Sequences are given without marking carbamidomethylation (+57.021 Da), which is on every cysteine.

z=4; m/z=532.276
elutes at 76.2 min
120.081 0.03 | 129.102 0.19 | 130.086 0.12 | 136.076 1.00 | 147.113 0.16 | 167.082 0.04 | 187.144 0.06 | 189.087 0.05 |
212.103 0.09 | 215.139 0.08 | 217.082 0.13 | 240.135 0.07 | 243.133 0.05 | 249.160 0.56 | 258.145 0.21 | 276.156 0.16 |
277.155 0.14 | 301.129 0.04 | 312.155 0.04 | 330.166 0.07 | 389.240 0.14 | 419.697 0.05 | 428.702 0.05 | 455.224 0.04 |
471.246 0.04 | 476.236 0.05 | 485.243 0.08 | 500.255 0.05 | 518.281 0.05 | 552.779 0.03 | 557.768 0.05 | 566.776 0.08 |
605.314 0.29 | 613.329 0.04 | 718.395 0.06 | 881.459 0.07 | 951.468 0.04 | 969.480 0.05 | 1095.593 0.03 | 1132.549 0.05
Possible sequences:
1) LYPNKDYHTLYISEIEK [99%]
PTMs: none; Chemical formula: C99H148N22O30; Intensity explained: 87%; Bond coverage: 10 of 16; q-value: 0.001; Observed mass: 2125.075 Da; Order not shown by the fragments: L1-Y2, P3-H8
Interpreted peaks:
120.081 0.03 "?" | 129.102 0.19 "y1-H2O" | 130.086 0.12 "y1-NH3" | 136.076 1.00 "immonium Y" | 147.113 0.16 "y1" | 167.082 0.04 "?" | 187.144 0.06 "int TL-CO" | 189.087 0.05 "int SE-CO" |
212.103 0.09 "int PN" | 215.139 0.08 "int TL" | 217.082 0.13 "int SE" | 240.135 0.07 "?" | 243.133 0.05 "int EI" | 249.160 0.56 "a2" | 258.145 0.21 "y2-H2O" | 276.156 0.16 "y2" |
277.155 0.14 "b2" | 301.129 0.04 "int YH" | 312.155 0.04 "int ISE-H2O" | 330.166 0.07 "int ISE" | 389.240 0.14 "y3" | 419.697 0.05 "?" | 428.702 0.05 "?" | 455.224 0.04 "int PNKD" |
471.246 0.04 "?" | 476.236 0.05 "?" | 485.243 0.08 "?" | 500.255 0.05 "?" | 518.281 0.05 "y4" | 552.779 0.03 "?" | 557.768 0.05 "b9-H2O++" | 566.776 0.08 "b9++" |
605.314 0.29 "y5" | 613.329 0.04 "?" | 718.395 0.06 "y6" | 881.459 0.07 "y7" | 951.468 0.04 "?" | 969.480 0.05 "?" | 1095.593 0.03 "y9" | 1132.549 0.05 "b9"

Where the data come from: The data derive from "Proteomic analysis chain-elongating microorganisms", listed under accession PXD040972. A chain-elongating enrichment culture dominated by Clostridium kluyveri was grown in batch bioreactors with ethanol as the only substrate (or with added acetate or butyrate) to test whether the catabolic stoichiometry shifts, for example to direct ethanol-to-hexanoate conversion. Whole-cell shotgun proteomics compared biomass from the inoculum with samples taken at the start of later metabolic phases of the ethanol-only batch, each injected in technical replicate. Digestion: trypsin. Instrument: Q Exactive (fragmentation by HCD).